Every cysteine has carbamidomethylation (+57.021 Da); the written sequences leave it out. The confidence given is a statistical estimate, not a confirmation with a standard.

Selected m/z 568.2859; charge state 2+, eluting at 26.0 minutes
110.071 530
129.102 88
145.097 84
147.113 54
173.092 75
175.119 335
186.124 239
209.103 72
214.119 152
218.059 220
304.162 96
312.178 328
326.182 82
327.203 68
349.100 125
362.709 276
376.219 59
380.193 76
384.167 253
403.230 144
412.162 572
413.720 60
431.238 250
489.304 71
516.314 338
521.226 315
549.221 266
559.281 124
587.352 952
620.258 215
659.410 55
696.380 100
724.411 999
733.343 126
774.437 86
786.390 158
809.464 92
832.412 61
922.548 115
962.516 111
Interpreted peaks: 175.119 [y1+]; 304.162 [y2+]; 403.230 [y3+]; 516.314 [y4+]; 587.352 [y5+]; 724.411 [y6+]; 362.709 [y6++]; 431.238 [y7++]; 412.162 [b3+]; 549.221 [b4+]; 620.258 [b5+]; 733.343 [b6+]; 832.412 [b7+]; 384.167 [a3+]; 521.226 [a4+]; 559.281 [p-H2O++]; 209.103 [internal HA]; 110.071 [imm H]
First choice: [Gln->pyro-Glu]-QYHHALVER
P(correct): 0.99
Other possibilities: none close
Mods: cyclisation to pyroglutamate on the N-terminus
Chemical formula: C51H74N16O14
Backbone bonds with an ion: 7 of 8
Source protein: D-lactate dehydrogenase (cytochrome) (SMUL_0787, A0AA86DYV9)
Species: Sulfurospirillum multivorans
Another precursor seems to contribute: ATSTDAVLTAGK, charge 2, m/z 567.80; its peaks: 147.113 [y1+]; 173.092 [b2+]; 376.219 [y4+]; 489.304 [y5+]; 659.410 [y7+]; 774.437 [y8+]; 962.516 [y10+]

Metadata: Organisms in this study: Sulfurospirillum multivorans and Sulfurospirillum cavolei NBRC 109482. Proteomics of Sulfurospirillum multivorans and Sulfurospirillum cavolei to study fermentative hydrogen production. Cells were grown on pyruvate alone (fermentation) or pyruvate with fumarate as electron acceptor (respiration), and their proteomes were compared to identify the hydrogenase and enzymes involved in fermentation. Sample details: material: cells; extract: crude extract, short SDS gel cleanup. Protease for the digest: trypsin. MS/MS on Orbitrap Fusion, fragmentation by HCD.